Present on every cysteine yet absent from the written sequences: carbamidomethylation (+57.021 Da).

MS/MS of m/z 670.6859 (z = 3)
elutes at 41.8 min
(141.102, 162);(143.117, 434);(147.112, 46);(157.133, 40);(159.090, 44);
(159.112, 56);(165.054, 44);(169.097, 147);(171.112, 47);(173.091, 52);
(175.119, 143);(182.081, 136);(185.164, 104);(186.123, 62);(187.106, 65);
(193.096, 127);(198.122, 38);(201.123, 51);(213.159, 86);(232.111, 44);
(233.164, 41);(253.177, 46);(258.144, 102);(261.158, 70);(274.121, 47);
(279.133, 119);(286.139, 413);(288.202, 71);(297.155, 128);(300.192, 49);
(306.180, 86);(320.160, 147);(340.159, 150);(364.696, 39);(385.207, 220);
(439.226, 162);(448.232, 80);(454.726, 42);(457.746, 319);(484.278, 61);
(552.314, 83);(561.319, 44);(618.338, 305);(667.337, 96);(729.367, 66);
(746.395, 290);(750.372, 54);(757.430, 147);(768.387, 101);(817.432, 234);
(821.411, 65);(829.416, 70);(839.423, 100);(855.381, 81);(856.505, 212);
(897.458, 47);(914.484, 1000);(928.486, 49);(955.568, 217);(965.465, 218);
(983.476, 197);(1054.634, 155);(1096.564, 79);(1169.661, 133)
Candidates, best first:
1. TTHVLDTASGLPAQGLCLR (99%)
Elemental formula: C85H144N26O28S | Monoisotopic mass: 2009.0364 Da | Error: -0.3 ppm | Share of listed intensity explained: 63% | Residues whose order the peaks leave open: T1-H3, S9-G10
Fragment matches:
(141.102, 162) (int(PA-CO));(143.117, 434) (int(GL-CO));(147.112, 46) (?);(157.133, 40) (?);(159.090, 44) (?);
(159.112, 56) (?);(165.054, 44) (?);(169.097, 147) (int(PA));(171.112, 47) (int(GL));(173.091, 52) (int(TA));
(175.119, 143) (y1);(182.081, 136) (?);(185.164, 104) (int(VL-CO));(186.123, 62) (?);(187.106, 65) (?);
(193.096, 127) (?);(198.122, 38) (?);(201.123, 51) (?);(213.159, 86) (int(VL));(232.111, 44) (?);
(233.164, 41) (?);(253.177, 46) (?);(258.144, 102) (int(SGL));(261.158, 70) (?);(274.121, 47) (int(LC));
(279.133, 119) (?);(286.139, 413) (?);(288.202, 71) (y2);(297.155, 128) (int(PAQ));(300.192, 49) (?);
(306.180, 86) (?);(320.160, 147) (?);(340.159, 150) (b3);(364.696, 39) (?);(385.207, 220) (?);
(439.226, 162) (b4);(448.232, 80) (y3);(454.726, 42) (b9-H2O++);(457.746, 319) (y8++);(484.278, 61) (?);
(552.314, 83) (b5);(561.319, 44) (y4);(618.338, 305) (y5);(667.337, 96) (b6);(729.367, 66) (y6-NH3);
(746.395, 290) (y6);(750.372, 54) (b7-H2O);(757.430, 147) (?);(768.387, 101) (b7);(817.432, 234) (y7);
(821.411, 65) (b8-H2O);(829.416, 70) (?);(839.423, 100) (b8);(855.381, 81) (?);(856.505, 212) (?);
(897.458, 47) (y8-NH3);(914.484, 1000) (y8);(928.486, 49) (?);(955.568, 217) (?);(965.465, 218) (b10-H2O);
(983.476, 197) (b10);(1054.634, 155) (?);(1096.564, 79) (b11);(1169.661, 133) (?)

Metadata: The enzyme used for digestion was trypsin. MS/MS fragmentation: HCD.